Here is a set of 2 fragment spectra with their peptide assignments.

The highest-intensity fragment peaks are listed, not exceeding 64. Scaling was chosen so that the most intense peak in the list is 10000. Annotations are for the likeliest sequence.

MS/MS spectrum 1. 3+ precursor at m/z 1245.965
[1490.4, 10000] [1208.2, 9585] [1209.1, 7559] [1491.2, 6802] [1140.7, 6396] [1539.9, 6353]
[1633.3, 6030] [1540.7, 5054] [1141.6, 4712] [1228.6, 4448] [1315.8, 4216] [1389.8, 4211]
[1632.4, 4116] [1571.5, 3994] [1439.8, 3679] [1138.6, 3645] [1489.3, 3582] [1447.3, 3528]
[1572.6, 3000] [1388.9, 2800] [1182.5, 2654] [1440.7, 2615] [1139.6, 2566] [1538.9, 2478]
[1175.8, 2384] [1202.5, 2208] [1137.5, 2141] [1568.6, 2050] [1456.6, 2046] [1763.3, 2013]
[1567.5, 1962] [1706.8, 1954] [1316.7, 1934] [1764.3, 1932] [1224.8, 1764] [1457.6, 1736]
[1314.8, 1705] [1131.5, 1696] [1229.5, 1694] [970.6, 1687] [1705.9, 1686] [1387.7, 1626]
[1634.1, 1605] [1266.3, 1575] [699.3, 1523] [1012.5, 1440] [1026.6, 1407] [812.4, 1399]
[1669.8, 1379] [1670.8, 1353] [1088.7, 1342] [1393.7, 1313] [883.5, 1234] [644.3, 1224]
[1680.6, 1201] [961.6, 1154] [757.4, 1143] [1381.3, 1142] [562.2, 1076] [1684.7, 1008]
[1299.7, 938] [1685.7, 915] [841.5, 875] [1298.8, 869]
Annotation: y(4) = 562.2, y(5) = 699.3, y(6) = 812.4, y(7) = 883.5, y(8) = 1012.5, y(13) = 1571.5, y(14) = 1684.7, y(20)++ = 1140.7, y(22)++ = 1266.3, y(23)++ = 1315.8, y(25)++ = 1439.8, y(26)++ = 1490.4, y(27)++ = 1539.9, y(29)++ = 1706.8, y(30)++ = 1763.3, b(6) = 757.4, b(12) = 1456.6, b(18)++ = 1026.6, b(14)++ or b(7)-NH3 = 841.5, b(12) M+1 = 1457.6, y(13) M+1 = 1572.6, y(14) M+1 = 1685.7
Rank 1: IPNFWVTTFVNHPQVSALLGEEDEEALHYLTR[Label:13C(6)15N(4)], very high
Monoisotopic mass: 3734.8608 Da | Bonds covered: 15 of 31 | Organism: Homo sapiens | Measured neutral mass: 3734.873 Da | Residues whose order the peaks leave open: I1-P2, F4-W5, T8-F9, N11-H12, P13-L18, G20-E24, Y29-R32

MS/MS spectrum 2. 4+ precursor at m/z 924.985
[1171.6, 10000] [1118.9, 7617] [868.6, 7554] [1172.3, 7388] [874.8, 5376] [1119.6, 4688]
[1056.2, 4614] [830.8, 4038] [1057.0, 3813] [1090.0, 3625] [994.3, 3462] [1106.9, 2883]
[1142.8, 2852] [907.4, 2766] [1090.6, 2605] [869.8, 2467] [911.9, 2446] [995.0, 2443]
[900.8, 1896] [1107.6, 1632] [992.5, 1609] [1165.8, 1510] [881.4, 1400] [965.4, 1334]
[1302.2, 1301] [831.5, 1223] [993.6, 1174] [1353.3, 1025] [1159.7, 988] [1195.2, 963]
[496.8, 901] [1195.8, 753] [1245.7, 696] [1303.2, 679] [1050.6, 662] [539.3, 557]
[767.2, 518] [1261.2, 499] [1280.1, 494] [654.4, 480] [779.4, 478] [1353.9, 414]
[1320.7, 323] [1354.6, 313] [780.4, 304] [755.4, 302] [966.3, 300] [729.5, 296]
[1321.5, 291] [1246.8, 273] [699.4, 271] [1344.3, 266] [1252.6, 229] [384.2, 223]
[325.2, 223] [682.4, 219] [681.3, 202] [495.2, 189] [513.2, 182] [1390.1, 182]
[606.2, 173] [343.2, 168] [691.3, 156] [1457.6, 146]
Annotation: y(5) = 539.3, y(6) = 654.4, y(7)++ = 384.2, y(9) = 992.5, y(9)++ = 496.8, y(12) = 1320.7, y(13)++ = 729.5, y(26)+++ = 965.4, y(27)+++ = 994.3, y(28)+++ = 1056.2, y(29)+++ = 1090.0, y(30)+++ = 1118.9, y(31)+++ = 1142.8, y(32)+++ = 1171.6, b(4) = 343.2, b(23)+++ = 831.5, b(25)++ = 1353.3, y(32)-H2O+++ = 1165.8, b(4)-H2O = 325.2, b(7)-H2O = 699.4, b(25)-H2O++ = 1344.3, y(9) M+1 = 993.6, y(12) M+1 = 1321.5
Rank 1: LASASTWSDGGSVR[Label:13C(6)]PSYWLVLHNLTPQIDGSTLR[Label:13C(6)], very high
Monoisotopic mass: 3695.9099 Da | Bonds covered: 14 of 33 | Organism: Homo sapiens | Measured neutral mass: 3695.911 Da | Residues whose order the peaks leave open: L1-A2, D9-L21, L24-T25, P26-Q27, G30-R34

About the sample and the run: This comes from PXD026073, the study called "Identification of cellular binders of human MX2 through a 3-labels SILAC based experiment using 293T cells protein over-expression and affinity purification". The specimen is from Homo sapiens. Sample details: strain: 293T; material: cell lysate; extract: streptavidin affinity purification. Protein cleavage by trypsin. Measurements were performed with LTQ Orbitrap Velos as the instrument. Fragment m/z values are accurate only to about 0.5.